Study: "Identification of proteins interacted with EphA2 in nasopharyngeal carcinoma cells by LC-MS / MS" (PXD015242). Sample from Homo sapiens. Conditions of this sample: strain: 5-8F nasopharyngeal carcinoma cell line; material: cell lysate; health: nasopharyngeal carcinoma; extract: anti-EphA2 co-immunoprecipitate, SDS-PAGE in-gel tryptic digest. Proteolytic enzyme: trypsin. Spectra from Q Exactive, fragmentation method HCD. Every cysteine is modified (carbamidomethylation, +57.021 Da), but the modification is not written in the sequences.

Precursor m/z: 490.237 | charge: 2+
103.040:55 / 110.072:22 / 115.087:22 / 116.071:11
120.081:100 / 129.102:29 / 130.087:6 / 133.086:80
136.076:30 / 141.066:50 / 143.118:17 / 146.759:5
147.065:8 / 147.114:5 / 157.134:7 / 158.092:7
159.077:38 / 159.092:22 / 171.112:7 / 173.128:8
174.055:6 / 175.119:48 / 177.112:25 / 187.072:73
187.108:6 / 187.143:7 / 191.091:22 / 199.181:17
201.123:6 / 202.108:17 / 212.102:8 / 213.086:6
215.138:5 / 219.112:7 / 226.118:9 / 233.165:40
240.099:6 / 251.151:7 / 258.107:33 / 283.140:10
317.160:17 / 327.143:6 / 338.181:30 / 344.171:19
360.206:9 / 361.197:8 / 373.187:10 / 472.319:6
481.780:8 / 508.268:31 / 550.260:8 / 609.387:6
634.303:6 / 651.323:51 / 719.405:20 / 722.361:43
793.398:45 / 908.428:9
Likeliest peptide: ADAAE[+14.0157]FWR, 0.90
PTMs: methylation on E5; Molecular formula: C45H62N12O13; Calculated mass: 978.4559 Da; Share of listed intensity explained: 46%; Bond coverage: 7 of 7; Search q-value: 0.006
Matched peaks:
103.040:55 = unknown / 110.072:22 = unknown / 115.087:22 = unknown / 116.071:11 = unknown
120.081:100 = imm. F / 129.102:29 = unknown / 130.087:6 = unknown / 133.086:80 = unknown
136.076:30 = unknown / 141.066:50 = unknown / 143.118:17 = unknown / 146.759:5 = unknown
147.065:8 = unknown / 147.114:5 = unknown / 157.134:7 = unknown / 158.092:7 = y1-NH3
159.077:38 = a2 / 159.092:22 = imm. W / 171.112:7 = unknown / 173.128:8 = unknown
174.055:6 = unknown / 175.119:48 = y1 / 177.112:25 = unknown / 187.072:73 = b2
187.108:6 = unknown / 187.143:7 = unknown / 191.091:22 = unknown / 199.181:17 = unknown
201.123:6 = unknown / 202.108:17 = unknown / 212.102:8 = unknown / 213.086:6 = unknown
215.138:5 = unknown / 219.112:7 = unknown / 226.118:9 = unknown / 233.165:40 = unknown
240.099:6 = b3-H2O / 251.151:7 = unknown / 258.107:33 = b3 / 283.140:10 = unknown
317.160:17 = y4-H2O²⁺ / 327.143:6 = unknown / 338.181:30 = unknown / 344.171:19 = y2-NH3
360.206:9 = unknown / 361.197:8 = y2 / 373.187:10 = unknown / 472.319:6 = unknown
481.780:8 = unknown / 508.268:31 = y3 / 550.260:8 = unknown / 609.387:6 = unknown
634.303:6 = y4-NH3 / 651.323:51 = y4 / 719.405:20 = unknown / 722.361:43 = y5
793.398:45 = y6 / 908.428:9 = y7